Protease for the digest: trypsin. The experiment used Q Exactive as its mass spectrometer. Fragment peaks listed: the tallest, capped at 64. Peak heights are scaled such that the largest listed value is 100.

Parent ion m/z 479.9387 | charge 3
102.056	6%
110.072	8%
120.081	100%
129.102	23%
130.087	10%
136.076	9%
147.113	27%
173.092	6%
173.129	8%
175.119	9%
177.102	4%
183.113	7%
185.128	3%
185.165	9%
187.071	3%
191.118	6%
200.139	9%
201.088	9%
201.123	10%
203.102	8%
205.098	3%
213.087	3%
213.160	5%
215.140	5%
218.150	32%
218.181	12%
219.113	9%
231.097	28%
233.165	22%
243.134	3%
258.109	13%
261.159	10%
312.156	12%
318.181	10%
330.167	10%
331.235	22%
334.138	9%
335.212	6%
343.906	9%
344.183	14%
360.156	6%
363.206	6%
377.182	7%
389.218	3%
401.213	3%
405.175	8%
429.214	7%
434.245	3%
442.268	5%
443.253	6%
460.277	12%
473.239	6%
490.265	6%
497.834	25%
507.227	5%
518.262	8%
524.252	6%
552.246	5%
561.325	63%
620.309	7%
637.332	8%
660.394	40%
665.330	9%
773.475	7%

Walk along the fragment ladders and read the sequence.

The precursor ion at m/z 479.9387 carries charge 3+, so its neutral mass is 1436.794 Da.

Beginning at water plus a proton (19.018), read the y ions from the C-terminus:
y1 147.113: +128.095 = K
y2 218.150: +71.037 = A
y3 331.235: +113.085 = L/I
y4 460.277: +129.042 = E
y5 561.325: +101.048 = T
y6 660.394: +99.069 = V
y7 773.475: +113.081 = L/I
Beyond the last y ion, up to the whole peptide (MH+): 664.33 = a gap of unknown composition

b ladder from the N-terminus, baseline proton = 1.007:
b2 261.159: +260.152 = possibly F + L/I (order not shown)
b(n) 518.262: +257.103 = possibly A + W, or E + Q (order not shown)
b(n) 665.330: +147.068 = F

Partial sequence: <260.152><257.103>FLVTELAK. L is written for L/I.

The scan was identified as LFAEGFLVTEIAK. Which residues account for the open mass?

The gap of 260.152 is LF, calculated 260.152.
The gap of 257.103 is AEG, calculated 257.101.
The peptide's calculated mass is 1436.792 Da.

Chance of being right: 0.99
Ion assignments: [(147.113, "y1"), (218.150, "y2"), (331.235, "y3"), (460.277, "y4"), (561.325, "y5"), (660.394, "y6"), (773.475, "y7"), (261.159, "b2"), (518.262, "b5"), (665.330, "b6"), (129.102, "y1-H2O"), (130.087, "y1-NH3"), (200.139, "y2-H2O"), (201.123, "y2-NH3"), (442.268, "y4-H2O"), (443.253, "y4-NH3"), (233.165, "a2"), (490.265, "a5"), (637.332, "a6"), (173.092, "internal-AE-CO"), (177.102, "internal-GF-CO"), (185.128, "internal-IA"), (185.165, "internal-LV-CO"), (187.071, "internal-EG"), (191.118, "internal-FA-CO"), (201.088, "internal-AE"), (203.102, "internal-TE-CO"), (205.098, "internal-GF"), (213.087, "internal-TE-H2O"), (213.160, "internal-LV"), (215.140, "internal-EI-CO"), (219.113, "internal-FA"), (231.097, "internal-TE"), (243.134, "internal-EI"), (258.109, "internal-AEG"), (312.156, "internal-VTE-H2O"), (318.181, "internal-GFL"), (330.167, "internal-VTE"), (334.138, "internal-EGF"), (344.183, "internal-TEI"), (405.175, "internal-FAEG"), (102.056, "imm E"), (120.081, "imm F")]